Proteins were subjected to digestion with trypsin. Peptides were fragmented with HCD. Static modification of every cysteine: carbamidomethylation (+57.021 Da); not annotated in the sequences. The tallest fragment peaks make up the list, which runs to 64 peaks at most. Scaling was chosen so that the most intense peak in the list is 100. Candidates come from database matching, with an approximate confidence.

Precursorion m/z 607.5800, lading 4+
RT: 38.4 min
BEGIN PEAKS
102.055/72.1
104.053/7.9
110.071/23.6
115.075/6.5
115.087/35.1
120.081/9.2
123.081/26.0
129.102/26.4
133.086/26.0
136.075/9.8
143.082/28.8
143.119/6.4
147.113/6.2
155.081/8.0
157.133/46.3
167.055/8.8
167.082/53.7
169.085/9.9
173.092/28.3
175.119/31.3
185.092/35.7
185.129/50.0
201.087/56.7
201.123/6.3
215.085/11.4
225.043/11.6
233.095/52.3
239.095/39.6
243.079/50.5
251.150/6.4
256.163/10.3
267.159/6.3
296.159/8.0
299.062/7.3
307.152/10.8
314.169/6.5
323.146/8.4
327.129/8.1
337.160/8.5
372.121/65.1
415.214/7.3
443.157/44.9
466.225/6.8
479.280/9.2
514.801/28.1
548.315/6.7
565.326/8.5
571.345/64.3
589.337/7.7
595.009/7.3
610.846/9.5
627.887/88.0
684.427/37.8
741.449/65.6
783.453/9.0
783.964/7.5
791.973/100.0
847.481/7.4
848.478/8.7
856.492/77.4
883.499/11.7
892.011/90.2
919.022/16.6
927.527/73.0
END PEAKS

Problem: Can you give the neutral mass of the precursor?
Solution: Multiplying (m/z − 1.00728) by 4 gives a neutral mass of 2426.291 Da.

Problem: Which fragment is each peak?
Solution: 175.119 is y1 +R | 479.280 is y7^2 | 514.801 is y8^2 +A | 571.345 is y9^2 +L | 627.887 is y10^2 +L | 684.427 is y11^2 +L | 741.449 is y12^2 +N | 791.973 is y13^2 +T | 856.492 is y14^2 +E | 892.011 is y15^2 +A | 595.009 is y15^3 | 927.527 is y16^2 +A | 783.453 is y13-NH3^2 | 847.481 is y14-H2O^2 | 883.499 is y15-NH3^2 | 919.022 is y16-NH3^2 | 243.079 is b2-H2O | 372.121 is b3-H2O | 443.157 is b4-H2O | 102.055 is a1 | 233.095 is a2 | 115.087 is internal AA-CO | 143.082 is internal AA | 157.133 is internal AL-CO | 173.092 is internal EA-CO | 185.129 is internal AL | 201.087 is internal EA | 256.163 is internal ALA | 296.159 is internal EAL-H2O | 314.169 is internal EAL | 104.053 is imm M

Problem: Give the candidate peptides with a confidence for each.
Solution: EMEALAAETNLLLAQKQRLER
Confidence: very strong

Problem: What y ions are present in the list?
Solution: y1, y7, y8, y9, y10, y11, y12, y13, y14, y15 and y16.

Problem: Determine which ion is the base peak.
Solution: m/z 791.973 is labelled y13^2, which refers to the last 13 residues (TNLLLAQKQRLER), charge 2+.

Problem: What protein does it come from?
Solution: Tektin-4 (TEKT4, Q8WW24), residues 108 to 128.

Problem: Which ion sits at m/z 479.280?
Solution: The peak at m/z 479.280 comes from y7^2, that is, the last 7 residues (QKQRLER), charge 2+.